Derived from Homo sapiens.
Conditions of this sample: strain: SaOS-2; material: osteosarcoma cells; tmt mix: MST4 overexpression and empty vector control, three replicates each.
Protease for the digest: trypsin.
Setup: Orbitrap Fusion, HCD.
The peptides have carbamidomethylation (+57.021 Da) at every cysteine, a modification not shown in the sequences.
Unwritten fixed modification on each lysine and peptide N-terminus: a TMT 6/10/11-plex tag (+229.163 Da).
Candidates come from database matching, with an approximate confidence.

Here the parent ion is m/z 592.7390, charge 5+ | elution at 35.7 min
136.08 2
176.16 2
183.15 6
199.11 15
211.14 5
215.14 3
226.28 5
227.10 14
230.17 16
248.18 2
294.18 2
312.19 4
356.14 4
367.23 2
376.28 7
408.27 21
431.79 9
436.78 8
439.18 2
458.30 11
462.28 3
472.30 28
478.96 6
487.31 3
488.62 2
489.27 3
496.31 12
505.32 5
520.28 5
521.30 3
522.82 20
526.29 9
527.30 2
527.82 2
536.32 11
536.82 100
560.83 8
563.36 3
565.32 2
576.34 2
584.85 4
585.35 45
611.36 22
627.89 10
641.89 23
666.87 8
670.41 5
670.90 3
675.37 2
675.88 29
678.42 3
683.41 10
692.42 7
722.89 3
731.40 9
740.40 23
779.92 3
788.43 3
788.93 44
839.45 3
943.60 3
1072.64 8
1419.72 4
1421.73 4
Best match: KIDGAEPLTPEETEEKEK
Probability: 99%
Mods: only the fixed ones
Calculated mass: 2958.6573 Da
Share of listed intensity explained: 80%
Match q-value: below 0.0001
Protein: SWI/SNF-related matrix-associated actin-dependent regulator of chromatin subfamily A member 1 (SMARCA1, P28370)
Organism: Homo sapiens
Observed mass: 2958.659 Da
Peak annotations:
136.08 2 none
176.16 2 none
183.15 6 internal PL-CO
199.11 15 internal TP
211.14 5 internal PL
215.14 3 internal LT
226.28 5 none
227.10 14 internal EP
230.17 16 intact tag
248.18 2 none
294.18 2 internal PLT-H2O
312.19 4 internal PLT
356.14 4 internal PEE
367.23 2 none
376.28 7 y1
408.27 21 b3++
431.79 9 y3++
436.78 8 b4++
439.18 2 none
458.30 11 none
462.28 3 none
472.30 28 b5++
478.96 6 none
487.31 3 y2-H2O
488.62 2 none
489.27 3 none
496.31 12 y4++
505.32 5 y2
520.28 5 none
521.30 3 none
522.82 20 none
526.29 9 y9+++
527.30 2 none
527.82 2 b6-H2O++
536.32 11 none
536.82 100 b6++
560.83 8 y5++
563.36 3 none
565.32 2 none
576.34 2 b7-H2O++
584.85 4 none
585.35 45 b7++
611.36 22 y6++
627.89 10 none
641.89 23 b8++
666.87 8 y7-H2O++
670.41 5 none
670.90 3 none
675.37 2 none
675.88 29 y7++
678.42 3 none
683.41 10 b9-H2O++
692.42 7 b9++
722.89 3 none
731.40 9 y8-H2O++
740.40 23 y8++
779.92 3 y9-H2O++
788.43 3 none
788.93 44 y9++
839.45 3 y10++
943.60 3 b5
1072.64 8 b6
1419.72 4 none
1421.73 4 none